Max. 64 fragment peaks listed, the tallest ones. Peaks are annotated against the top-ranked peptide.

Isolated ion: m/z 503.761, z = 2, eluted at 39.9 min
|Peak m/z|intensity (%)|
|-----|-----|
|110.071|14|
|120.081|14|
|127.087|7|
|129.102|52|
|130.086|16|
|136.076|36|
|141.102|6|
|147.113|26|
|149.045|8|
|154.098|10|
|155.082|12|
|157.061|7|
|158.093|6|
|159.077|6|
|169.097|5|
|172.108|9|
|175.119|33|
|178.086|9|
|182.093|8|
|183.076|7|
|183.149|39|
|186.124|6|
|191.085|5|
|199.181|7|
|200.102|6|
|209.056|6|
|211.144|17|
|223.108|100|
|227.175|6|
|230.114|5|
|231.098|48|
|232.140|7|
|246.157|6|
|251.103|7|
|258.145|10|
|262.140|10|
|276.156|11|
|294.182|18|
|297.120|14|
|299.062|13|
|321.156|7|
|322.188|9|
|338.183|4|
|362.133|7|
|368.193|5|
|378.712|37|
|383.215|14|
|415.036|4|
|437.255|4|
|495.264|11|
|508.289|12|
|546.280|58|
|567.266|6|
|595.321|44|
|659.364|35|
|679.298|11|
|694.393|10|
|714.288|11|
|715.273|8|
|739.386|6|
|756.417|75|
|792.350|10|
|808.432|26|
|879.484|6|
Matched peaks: 110.071 imm. H; 136.076 imm. Y; 158.093 y1-NH3; 175.119 y1; 183.149 PL-CO internal; 211.144 PL internal; 223.108 a2; 246.157 y2; 251.103 b2; 378.712 y6++; 383.215 y3; 546.280 y4; 659.364 y5; 739.386 y6-NH3; 756.417 y6
Assignment: SYPLYHAR
ID confidence: 99%
Intensity explained: 46% | Backbone bonds with an ion: 6 of 7 | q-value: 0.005 | Stretches of unproven order: S1-Y2

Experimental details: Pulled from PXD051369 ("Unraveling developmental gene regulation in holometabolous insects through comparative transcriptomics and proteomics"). Taxon: Bombyx mori. Sample details: material: whole animal; time: egg, freshly laid (white); stage: egg. Proteins were cut into peptides with trypsin. Data were collected with HCD fragmentation on Orbitrap Exploris 480.